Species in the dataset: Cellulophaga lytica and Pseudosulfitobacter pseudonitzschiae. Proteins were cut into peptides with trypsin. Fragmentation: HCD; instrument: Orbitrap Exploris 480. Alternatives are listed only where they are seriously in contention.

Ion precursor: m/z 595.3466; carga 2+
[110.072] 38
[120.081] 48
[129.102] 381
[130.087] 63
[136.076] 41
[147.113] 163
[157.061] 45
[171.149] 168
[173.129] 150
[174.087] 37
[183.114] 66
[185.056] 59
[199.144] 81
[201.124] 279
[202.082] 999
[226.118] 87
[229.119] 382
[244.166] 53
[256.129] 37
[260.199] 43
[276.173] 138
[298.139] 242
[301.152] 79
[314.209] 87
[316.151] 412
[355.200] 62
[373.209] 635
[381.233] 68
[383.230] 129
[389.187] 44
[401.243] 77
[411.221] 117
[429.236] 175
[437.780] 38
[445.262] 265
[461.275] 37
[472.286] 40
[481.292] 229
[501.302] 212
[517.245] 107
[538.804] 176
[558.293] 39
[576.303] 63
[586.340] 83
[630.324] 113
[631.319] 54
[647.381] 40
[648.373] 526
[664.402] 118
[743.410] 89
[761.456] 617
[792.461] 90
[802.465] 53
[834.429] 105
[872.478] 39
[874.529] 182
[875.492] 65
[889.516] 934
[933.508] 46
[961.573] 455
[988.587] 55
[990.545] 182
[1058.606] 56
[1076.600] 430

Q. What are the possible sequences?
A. IDSLLFKPEK
Reliability: 99%
Lower-ranked matches: nothing close

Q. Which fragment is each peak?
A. imm. F 120.081 | y1-H2O 129.102 | y1-NH3 130.087 | y1 147.113 | a2 201.124 | b2 229.119 | internal FK 276.173 | b3-H2O 298.139 | internal SLL 314.209 | b3 316.151 | y3-H2O 355.200 | y3 373.209 | y6^2 381.233 | a4 401.243 | b4-H2O 411.221 | b4 429.236 | internal SLLF 461.275 | y8-H2O^2 472.286 | y8^2 481.292 | y4 501.302 | y9^2 538.804 | prec-H2O^2 586.340 | y5 648.373 | y6 761.456 | y8 961.573 | y9 1076.600

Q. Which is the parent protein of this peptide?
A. Polyribonucleotide nucleotidyltransferase (pnp, F0RB86, Cellulophaga lytica), residues 620 to 629.

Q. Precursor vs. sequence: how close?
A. +2.7 ppm, based on a calculated m/z of 595.3450.